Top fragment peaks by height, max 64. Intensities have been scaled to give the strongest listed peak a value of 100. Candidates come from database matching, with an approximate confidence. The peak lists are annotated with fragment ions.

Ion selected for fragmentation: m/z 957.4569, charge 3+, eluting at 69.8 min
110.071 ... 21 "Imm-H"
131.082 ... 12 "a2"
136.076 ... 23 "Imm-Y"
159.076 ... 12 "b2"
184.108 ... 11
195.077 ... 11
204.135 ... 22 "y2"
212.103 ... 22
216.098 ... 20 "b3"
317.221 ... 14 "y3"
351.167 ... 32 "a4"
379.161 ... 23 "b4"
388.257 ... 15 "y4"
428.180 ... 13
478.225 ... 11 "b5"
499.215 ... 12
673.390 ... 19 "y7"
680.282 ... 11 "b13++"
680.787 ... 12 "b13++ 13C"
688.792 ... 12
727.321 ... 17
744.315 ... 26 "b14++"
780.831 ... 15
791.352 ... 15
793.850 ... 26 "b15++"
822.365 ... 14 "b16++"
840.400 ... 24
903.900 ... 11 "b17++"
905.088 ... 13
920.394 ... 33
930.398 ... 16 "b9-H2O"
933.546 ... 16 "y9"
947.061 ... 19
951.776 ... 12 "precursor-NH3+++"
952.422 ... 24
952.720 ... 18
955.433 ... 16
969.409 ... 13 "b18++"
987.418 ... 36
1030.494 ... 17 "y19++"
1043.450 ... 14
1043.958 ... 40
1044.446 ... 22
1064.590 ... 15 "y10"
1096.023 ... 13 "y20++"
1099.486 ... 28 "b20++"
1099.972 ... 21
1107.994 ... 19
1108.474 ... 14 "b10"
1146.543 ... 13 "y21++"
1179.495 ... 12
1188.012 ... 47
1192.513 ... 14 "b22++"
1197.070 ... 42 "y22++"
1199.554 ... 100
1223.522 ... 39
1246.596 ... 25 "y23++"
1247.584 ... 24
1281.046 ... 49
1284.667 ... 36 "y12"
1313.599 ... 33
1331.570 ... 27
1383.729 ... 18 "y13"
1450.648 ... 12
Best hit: SAGYVTTMHC(cam)GGHQVGYMFLGEVALGK 0.99
Mods: carbamidomethylation on C10 | Chemical formula: C126H192N34O37S3 | Error: +4.8 ppm | Bond coverage: 19 of 26 | Taxon: Mus musculus | Observed mass: 2869.349 Da | Stretches of unproven order: S1-A2, H9-C10, G11-H13, F19-L20, G21-E22, G26-K27

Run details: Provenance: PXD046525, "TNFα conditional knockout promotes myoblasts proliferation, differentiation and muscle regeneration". Taxonomy: Mus musculus. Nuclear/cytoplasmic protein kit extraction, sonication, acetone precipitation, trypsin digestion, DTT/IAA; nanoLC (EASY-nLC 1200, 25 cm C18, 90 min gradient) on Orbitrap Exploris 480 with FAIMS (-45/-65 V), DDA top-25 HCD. Sample details: material: primary myoblasts; genotype: floxed control (Tnf flox); time: 2 days differentiation; extract: cytoplasmic protein fraction. Digestion protease: trypsin. The instrument was Orbitrap Exploris 480, and the fragmentation method was HCD.